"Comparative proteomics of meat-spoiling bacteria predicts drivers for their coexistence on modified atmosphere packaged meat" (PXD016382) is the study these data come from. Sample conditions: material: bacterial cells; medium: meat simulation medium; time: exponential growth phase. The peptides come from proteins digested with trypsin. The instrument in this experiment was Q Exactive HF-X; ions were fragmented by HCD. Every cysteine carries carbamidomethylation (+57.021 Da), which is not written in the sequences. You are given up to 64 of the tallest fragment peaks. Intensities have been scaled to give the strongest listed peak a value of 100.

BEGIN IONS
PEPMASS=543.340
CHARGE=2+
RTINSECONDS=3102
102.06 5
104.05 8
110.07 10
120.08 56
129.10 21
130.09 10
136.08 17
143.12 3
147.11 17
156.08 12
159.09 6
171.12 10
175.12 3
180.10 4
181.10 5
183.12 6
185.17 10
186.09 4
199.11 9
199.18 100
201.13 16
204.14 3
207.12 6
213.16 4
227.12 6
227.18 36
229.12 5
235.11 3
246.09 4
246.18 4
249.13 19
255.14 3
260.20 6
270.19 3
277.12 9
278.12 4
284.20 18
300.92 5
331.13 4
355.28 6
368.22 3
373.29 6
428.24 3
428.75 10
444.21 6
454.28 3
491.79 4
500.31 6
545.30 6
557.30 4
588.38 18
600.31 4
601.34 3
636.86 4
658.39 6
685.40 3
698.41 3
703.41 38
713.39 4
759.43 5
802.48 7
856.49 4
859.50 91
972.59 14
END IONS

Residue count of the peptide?
It contains 10 residues.

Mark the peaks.
147.11 y1 +K, 260.20 y2 +L, 373.29 y3 +L, 588.38 y5 +SQ, 703.41 y6 +N[Deamidated], 802.48 y7 +V, 859.50 y8 +G, 972.59 y9 +L, 227.18 b2 +LL, 284.20 b3 +G, 713.39 b7, 129.10 y1-18, 130.09 y1-17, 355.28 y3-18, 685.40 y6-18, 199.18 a2, 143.12 internal LG-28, 171.12 internal LG, 270.19 internal LGV, 331.13 internal N[Deamidated]SQ, 444.21 internal N[Deamidated]SQL

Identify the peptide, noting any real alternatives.
LLGVN[Deamidated]SQLLK (very strong)

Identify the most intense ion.
The ion a2 gives the peak at m/z 199.18; it corresponds to the first 2 residues (LL), charge 1+, minus CO.

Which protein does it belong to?
Chemotaxis protein (MX635_01185, A0AAW8R5T8, Carnobacterium divergens), residues 80 to 89 (shared; other genes: 1).